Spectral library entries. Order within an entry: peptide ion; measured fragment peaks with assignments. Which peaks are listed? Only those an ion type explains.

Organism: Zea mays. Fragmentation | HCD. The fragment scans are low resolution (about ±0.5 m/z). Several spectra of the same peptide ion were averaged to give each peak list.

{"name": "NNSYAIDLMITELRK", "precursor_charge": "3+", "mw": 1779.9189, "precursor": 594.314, "mz": [201.2, 229.2, 298.2, 416.3, 445.9, 532.3, 545.5, 560.1, 616.6, 646.5, 647.5, 651.9, 733.6, 759.6, 760.6, 777.1, 890.6, 1003.6, 1118.7, 1119.7, 1231.9], "i": [0.21, 0.43, 0.17, 0.36, 0.15, 0.16, 0.24, 0.22, 0.35, 1.00, 0.23, 0.35, 0.16, 1.00, 0.32, 0.16, 0.72, 0.38, 0.65, 0.24, 0.24], "label": ["a2", "b2", "b3-H2O", "y3", "y7 2+", "b5-H2O", "y4", "y9 2+", "y10 2+", "y5", "y5 isotope", "y11 2+", "y12 2+", "y6", "y6 isotope", "y13 2+", "y7", "y8", "y9", "y9 isotope", "y10"]}
Certainty: 0.99

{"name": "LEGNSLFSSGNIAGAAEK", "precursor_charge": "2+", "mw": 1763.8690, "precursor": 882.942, "mz": [147.1, 215.2, 243.2, 347.2, 418.3, 475.3, 483.3, 484.3, 546.3, 830.5, 873.8, 917.6, 1004.6, 1005.6, 1151.7, 1152.7, 1264.7, 1351.7], "i": [0.14, 0.31, 0.31, 0.15, 0.15, 0.39, 0.15, 0.17, 0.44, 0.31, 0.18, 0.37, 0.95, 0.38, 1.00, 0.41, 0.23, 0.14], "label": ["y1", "a2", "b2", "y3", "y4", "y5", "b5-H2O", "b5-NH3", "y6", "y9", "p-H2O 2+", "y10", "y11", "y11 isotope", "y12", "y12 isotope", "y13", "y14"]}
Certainty: 0.99

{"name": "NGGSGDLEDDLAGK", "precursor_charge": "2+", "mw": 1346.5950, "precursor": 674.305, "mz": [144.1, 147.2, 155.1, 172.1, 204.2, 212.2, 229.2, 275.2, 388.4, 503.4, 618.4, 665.5, 729.5, 747.4, 860.5, 861.5, 975.6, 1032.5, 1033.5, 1119.6, 1120.6], "i": [0.27, 0.41, 0.27, 0.84, 0.63, 0.39, 0.45, 0.60, 0.35, 0.39, 0.62, 0.55, 0.26, 1.00, 0.79, 0.31, 0.36, 0.87, 0.24, 0.37, 0.25], "label": ["a2", "y1", "b2-NH3", "b2", "y2", "b3-NH3", "b3", "y3", "y4", "y5", "y6", "p-H2O 2+", "y7-H2O", "y7", "y8", "y8 isotope", "y9", "y10", "y10 isotope", "y11", "y11 isotope"]}
Certainty: 0.99